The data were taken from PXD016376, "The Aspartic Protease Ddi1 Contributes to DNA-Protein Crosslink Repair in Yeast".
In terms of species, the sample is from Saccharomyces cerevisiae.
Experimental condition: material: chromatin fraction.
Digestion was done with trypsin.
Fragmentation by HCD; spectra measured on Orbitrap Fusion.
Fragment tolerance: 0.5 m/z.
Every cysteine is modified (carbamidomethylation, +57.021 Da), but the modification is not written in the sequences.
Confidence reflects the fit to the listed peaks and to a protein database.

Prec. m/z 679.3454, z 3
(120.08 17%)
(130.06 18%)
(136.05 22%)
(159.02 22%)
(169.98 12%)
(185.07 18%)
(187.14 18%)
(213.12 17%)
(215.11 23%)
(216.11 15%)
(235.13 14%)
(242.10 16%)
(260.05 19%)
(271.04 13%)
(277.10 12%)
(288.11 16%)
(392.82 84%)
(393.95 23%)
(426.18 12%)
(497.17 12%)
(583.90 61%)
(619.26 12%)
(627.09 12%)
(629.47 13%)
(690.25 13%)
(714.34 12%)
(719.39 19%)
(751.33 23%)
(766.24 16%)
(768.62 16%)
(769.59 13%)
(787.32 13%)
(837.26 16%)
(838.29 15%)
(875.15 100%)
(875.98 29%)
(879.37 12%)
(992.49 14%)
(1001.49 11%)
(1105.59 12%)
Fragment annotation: 185.07 y1 +R[+10.0083], 751.33 y6, 879.37 y7 +Q, 992.49 y8 +L, 497.17 y8²⁺, 1105.59 y9 +I, 627.09 y10²⁺ +F, 719.39 y12²⁺ +NA, 875.15 y15²⁺ +PDV, 583.90 y15³⁺, 288.11 b2 +WT, 392.82 b7²⁺, 426.18 y3-NH3, 766.24 b7-H2O, 260.05 a2, 120.08 Imm-F, 159.02 Imm-W
Best match: WTPDVNAFILQGDK[+8.0142]EER[+10.0083]
P(correct): 99%
Runners-up: n/a
Calculated monoisotopic mass: 2035.0130 Da
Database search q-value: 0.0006
Source protein: ISWI chromatin-remodeling complex ATPase ISW1 (ISW1, P38144)
Residues: 267-283
Observed mass: 2035.014 Da
Order not shown by the fragments: W1-T2, P3-V5, N6-A7, G12-E16